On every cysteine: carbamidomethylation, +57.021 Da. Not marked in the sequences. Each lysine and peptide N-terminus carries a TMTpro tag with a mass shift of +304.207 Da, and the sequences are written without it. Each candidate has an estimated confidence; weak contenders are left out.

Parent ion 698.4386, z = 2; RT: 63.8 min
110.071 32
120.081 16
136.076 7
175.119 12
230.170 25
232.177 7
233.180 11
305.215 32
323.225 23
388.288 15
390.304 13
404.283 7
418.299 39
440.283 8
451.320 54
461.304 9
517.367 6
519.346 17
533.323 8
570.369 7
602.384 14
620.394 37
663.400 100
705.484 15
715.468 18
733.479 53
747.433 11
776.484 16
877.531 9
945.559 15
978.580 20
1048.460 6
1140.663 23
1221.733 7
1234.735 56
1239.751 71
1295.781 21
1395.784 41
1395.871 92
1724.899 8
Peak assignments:
- 451.320: y1 +K
- 663.400: y3 +PD
- 776.484: y4 +L
- 877.531: y5 +T
- 978.580: y6 +T
- 418.299: b1 +L
- 519.346: b2 +T
- 620.394: b3 +T
- 733.479: b4 +L
- 945.559: b6 +PD
- 602.384: b3-18
- 715.468: b4-18
- 390.304: a1
- 705.484: a4
- 1395.871: parent
- 305.215: cleaved tag
Rank 1: LTTLPDK (confidence 99%)
Modifications: only the fixed ones; Matched intensity: 55%; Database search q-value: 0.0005; Organism: Rattus norvegicus; Residues the ladder does not order: P5-D6

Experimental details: The biological source of the sample is Rattus norvegicus. Recorded for this sample: material: hippocampus; time: young adult (8 weeks old at start); tmt mix: ethanol gavage and water gavage rats; fraction: 10. Digested with trypsin. Instrument | Q Exactive HF.